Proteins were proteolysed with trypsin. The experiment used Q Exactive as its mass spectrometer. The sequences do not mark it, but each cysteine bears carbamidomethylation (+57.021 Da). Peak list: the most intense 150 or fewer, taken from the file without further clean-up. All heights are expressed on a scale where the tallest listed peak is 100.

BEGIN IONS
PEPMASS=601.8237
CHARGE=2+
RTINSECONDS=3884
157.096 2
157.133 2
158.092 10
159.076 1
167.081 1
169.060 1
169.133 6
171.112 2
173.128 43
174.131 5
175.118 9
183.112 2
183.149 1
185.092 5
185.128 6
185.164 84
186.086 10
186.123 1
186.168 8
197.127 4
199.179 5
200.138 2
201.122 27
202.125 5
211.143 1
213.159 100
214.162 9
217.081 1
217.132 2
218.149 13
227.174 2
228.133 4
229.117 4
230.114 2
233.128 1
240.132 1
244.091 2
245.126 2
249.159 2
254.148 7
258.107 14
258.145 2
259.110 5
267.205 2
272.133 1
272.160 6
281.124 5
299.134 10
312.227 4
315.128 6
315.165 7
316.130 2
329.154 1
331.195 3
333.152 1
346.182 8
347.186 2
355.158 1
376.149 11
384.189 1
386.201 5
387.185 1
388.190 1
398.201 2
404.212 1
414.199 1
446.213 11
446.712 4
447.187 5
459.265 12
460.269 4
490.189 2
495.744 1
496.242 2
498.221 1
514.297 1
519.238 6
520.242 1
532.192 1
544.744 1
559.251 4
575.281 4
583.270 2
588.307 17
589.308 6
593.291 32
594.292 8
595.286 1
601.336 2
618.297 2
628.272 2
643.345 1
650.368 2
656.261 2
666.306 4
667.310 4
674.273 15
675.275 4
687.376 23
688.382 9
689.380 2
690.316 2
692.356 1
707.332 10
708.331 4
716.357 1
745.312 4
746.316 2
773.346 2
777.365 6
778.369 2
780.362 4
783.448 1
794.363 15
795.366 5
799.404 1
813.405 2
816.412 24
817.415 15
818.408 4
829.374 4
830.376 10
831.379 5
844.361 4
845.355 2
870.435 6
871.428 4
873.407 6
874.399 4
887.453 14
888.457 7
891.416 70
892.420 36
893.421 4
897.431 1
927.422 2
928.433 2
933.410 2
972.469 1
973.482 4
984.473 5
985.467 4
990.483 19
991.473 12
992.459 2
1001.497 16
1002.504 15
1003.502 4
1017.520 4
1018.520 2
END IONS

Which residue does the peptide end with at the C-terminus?
Lysine [K].

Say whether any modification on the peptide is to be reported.
No modifications to list.

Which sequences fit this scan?
VIVPSNPYDAK (99%)

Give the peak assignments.
157.096: int PS-CO
167.081: int PS-H2O
169.133: int VP-CO
185.092: int PS
185.164: a2
186.168: a2 isotope
197.127: int VP
200.138: y2-H2O
201.122: y2-NH3
202.125: y2-NH3 isotope
213.159: b2
214.162: b2 isotope
218.149: y2
281.124: int PSN-H2O
299.134: int PSN
312.227: b3
315.165: y3-H2O
376.149: int PYD
398.201: int VPSN
446.213: y8 2+
446.712: y8 2+ isotope
447.187: int PYDA
490.189: int NPYD
495.744: y9 2+
496.242: y4
559.251: int PSNPY
575.281: y5-H2O
593.291: y5
594.292: y5 isotope
674.273: int PSNPYD
675.275: int PSNPYD isotope
707.332: y6
708.331: y6 isotope
794.363: y7
795.366: y7 isotope
873.407: y8-H2O
891.416: y8
892.420: y8 isotope
893.421: y8 2nd isotope
972.469: y9-H2O
990.483: y9

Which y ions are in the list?
y2, y4, y5, y6, y7, y8 and y9.